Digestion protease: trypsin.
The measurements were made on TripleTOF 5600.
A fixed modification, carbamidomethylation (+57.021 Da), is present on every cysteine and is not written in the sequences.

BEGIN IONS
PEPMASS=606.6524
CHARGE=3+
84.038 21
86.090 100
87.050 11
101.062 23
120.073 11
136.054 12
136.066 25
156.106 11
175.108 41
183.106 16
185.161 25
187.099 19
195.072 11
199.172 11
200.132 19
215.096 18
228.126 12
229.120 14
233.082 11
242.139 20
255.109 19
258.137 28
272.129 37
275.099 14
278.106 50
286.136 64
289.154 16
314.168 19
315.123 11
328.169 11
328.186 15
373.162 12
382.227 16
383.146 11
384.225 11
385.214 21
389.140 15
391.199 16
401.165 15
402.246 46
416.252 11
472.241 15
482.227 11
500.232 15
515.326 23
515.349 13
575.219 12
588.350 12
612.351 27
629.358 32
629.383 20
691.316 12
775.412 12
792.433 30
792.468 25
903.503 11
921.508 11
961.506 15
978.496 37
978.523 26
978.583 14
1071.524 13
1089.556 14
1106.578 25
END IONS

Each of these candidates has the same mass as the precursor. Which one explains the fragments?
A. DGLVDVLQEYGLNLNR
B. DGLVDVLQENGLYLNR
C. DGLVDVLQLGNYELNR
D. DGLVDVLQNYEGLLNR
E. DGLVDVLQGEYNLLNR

(E)
Ion types: b and y; matched: 7 for A, 6 for B, 6 for C, 7 for D and 9 for E.

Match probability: 0.99
Ion assignments:
  286.136 b3
  314.168 internal-VDV
  328.186 internal-LVD
  385.214 b4
  391.199 internal-YNL
  402.246 y3
  472.241 a5
  482.227 b5-H2O
  500.232 b5
  515.326 y4
  612.351 y5-NH3
  629.383 y5
  775.412 y6-NH3
  792.433 y6
  978.496 y8
  1106.578 y9